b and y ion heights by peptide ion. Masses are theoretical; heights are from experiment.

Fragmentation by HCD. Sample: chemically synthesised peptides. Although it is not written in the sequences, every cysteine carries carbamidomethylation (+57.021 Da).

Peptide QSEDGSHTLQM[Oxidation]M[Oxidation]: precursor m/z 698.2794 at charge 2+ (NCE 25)
-----
166.053 5098 "y1"
216.098 1372 "b2"
313.089 10000 "y2"
345.140 588 "b3"
441.147 3137 "y3"
460.167 588 "b4"
526.213 196 "y9++"
542.239 392 "b10++"
554.231 784 "y4"
590.734 392 "y10++"
615.756 1765 "b11++"
634.250 588 "y11++"
655.279 980 "y5"
741.280 588 "b7"
792.338 980 "y6"
842.328 784 "b8"
879.370 392 "y7"
936.391 1765 "y8"
955.412 1960 "b9"
1051.418 1765 "y9"
1083.470 2942 "b10"
1180.461 1569 "y10"
1230.505 980 "b11"
1267.493 784 "y11"
-----

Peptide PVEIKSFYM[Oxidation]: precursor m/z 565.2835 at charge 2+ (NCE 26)
-----
166.053 2500 "y1"
197.128 5298 "b2"
326.171 2400 "b3"
329.117 1200 "y2"
439.255 800 "b4"
476.185 200 "y3"
482.761 400 "b8++"
516.757 200 "y8++"
563.217 700 "y4"
567.350 300 "b5"
654.382 200 "b6"
691.312 1700 "y5"
801.451 500 "b7"
804.396 2400 "y6"
933.439 10000 "y7"
964.514 1500 "b8"
1032.507 2500 "y8"
-----

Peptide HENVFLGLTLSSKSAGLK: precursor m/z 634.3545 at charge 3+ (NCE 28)
-----
147.113 2727 "y1"
267.109 3635 "b2"
314.148 909 "b5++"
389.227 1818 "y8++"
399.201 1818 "b7++"
445.769 2727 "y9++"
455.743 1818 "b8++"
475.287 1818 "y5"
480.220 2727 "b4"
496.293 3635 "y10++"
506.267 3635 "b9++"
552.835 909 "y11++"
581.346 1818 "y12++"
603.382 909 "y6"
627.289 4546 "b5"
690.414 2727 "y7"
711.422 1818 "y14++"
740.373 3635 "b6"
777.446 10000 "y8"
797.394 7271 "b7"
817.977 4546 "y16++"
821.433 909 "b16++"
882.499 3635 "y17++"
890.531 4546 "y9"
910.478 4546 "b8"
991.578 5454 "y10"
1011.526 1818 "b9"
1161.684 1818 "y12"
-----

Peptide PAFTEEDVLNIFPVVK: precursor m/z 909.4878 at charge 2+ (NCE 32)
-----
147.113 1200 "y1"
169.097 7798 "b2"
246.181 2500 "y2"
316.166 3301 "b3"
345.250 400 "y3"
417.213 1200 "b4"
442.302 10000 "y4"
546.256 1100 "b5"
589.371 4099 "y5"
675.298 1100 "b6"
702.455 800 "y6"
790.325 2500 "b7"
816.498 2300 "y7"
889.394 1500 "b8"
929.582 2400 "y8"
1002.478 800 "b9"
1028.650 1000 "y9"
1116.521 1400 "b10"
1143.677 1700 "y10"
1229.605 1300 "b11"
1272.720 2000 "y11"
1376.673 400 "b12"
1401.762 1500 "y12"
1502.810 1500 "y13"
1649.879 600 "y14"
-----